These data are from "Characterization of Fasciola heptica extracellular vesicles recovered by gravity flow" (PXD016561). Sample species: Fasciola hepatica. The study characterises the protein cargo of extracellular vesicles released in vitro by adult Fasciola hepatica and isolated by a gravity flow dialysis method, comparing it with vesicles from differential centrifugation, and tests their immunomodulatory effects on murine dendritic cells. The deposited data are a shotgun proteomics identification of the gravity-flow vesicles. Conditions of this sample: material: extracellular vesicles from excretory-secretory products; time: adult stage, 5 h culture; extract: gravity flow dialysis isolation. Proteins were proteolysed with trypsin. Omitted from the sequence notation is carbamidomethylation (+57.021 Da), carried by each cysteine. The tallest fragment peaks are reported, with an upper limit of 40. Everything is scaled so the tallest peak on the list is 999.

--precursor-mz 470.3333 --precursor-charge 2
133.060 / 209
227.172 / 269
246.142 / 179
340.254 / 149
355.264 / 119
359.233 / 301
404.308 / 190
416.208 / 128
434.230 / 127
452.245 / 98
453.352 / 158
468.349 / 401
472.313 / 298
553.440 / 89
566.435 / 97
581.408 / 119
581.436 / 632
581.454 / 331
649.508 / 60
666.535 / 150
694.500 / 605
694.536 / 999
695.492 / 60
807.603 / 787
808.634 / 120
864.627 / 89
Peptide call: KLLIILLGG (confident)
PTMs: none
Calculated monoisotopic mass: 938.6528 Da
Mass error: -0.8 ppm
Matched intensity: 63%
Bond coverage: 6 of 8
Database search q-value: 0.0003
Observed mass: 938.652 Da
Order taken from the database: K1-L3
Assigned peaks: 133.060: y2 | 246.142: y3 | 355.264: b3 | 359.233: y4 | 404.308: b7(2+) | 468.349: b4 | 472.313: y5 | 553.440: a5 | 581.436: b5 | 694.536: b6 | 807.603: b7 | 864.627: b8